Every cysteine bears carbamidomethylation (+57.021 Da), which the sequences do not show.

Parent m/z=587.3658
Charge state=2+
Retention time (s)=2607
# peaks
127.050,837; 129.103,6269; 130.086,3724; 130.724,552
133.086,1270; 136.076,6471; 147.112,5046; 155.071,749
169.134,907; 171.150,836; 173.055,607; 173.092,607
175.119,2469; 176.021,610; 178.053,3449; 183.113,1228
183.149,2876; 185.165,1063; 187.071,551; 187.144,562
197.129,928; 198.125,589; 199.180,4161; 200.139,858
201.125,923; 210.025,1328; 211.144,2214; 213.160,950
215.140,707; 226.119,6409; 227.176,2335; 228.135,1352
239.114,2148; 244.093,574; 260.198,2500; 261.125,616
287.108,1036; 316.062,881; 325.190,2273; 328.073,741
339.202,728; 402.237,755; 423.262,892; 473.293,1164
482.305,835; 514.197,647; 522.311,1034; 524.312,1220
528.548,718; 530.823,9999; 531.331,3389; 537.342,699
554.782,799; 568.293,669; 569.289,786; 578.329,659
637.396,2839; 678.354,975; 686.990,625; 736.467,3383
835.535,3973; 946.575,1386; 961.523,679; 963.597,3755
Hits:
1. LPQVVLTYLK, probability 0.99
PTMs: none
Chemical formula: C57H96N12O14
Calculated mass: 1172.7169 Da
Intensity explained: 66%
Backbone bonds with an ion: 9 of 9
Protein match: Uncharacterized protein (DDB_G0272200, Q75JS7)
Annotated peaks: 147.112 y1 +K | 260.198 y2 +L | 423.262 y3 +Y | 524.312 y4 +T | 637.396 y5 +L | 736.467 y6 +V | 835.535 y7 +V | 963.597 y8 +Q | 482.305 y8^2+ | 530.823 y9^2+ +P | 211.144 b2 +LP | 339.202 b3 +Q | 537.342 b5 +VV | 129.103 y1-H2O | 130.086 y1-NH3 | 946.575 y8-NH3 | 473.293 y8-H2O^2+ | 522.311 y9-NH3^2+ | 183.149 a2 | 185.165 int. VL-CO | 187.144 int. LT-CO | 197.129 int. LT-H2O | 198.125 int. PQ-CO | 200.139 int. QV-CO | 213.160 int. VL | 215.140 int. LT | 226.119 int. PQ | 228.135 int. QV | 325.190 int. PQV | 136.076 immonium Y

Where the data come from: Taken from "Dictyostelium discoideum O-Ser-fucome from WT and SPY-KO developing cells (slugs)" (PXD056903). The material is from Dictyostelium discoideum. Experimental condition: strain: AX3; genotype: wild type; treatment: immunoprecipitation with anti-O-Ser-fucose antibody; extract: anti-FOS immunoprecipitate. Proteins were proteolysed with trypsin. These are HCD spectra acquired on Q Exactive Plus.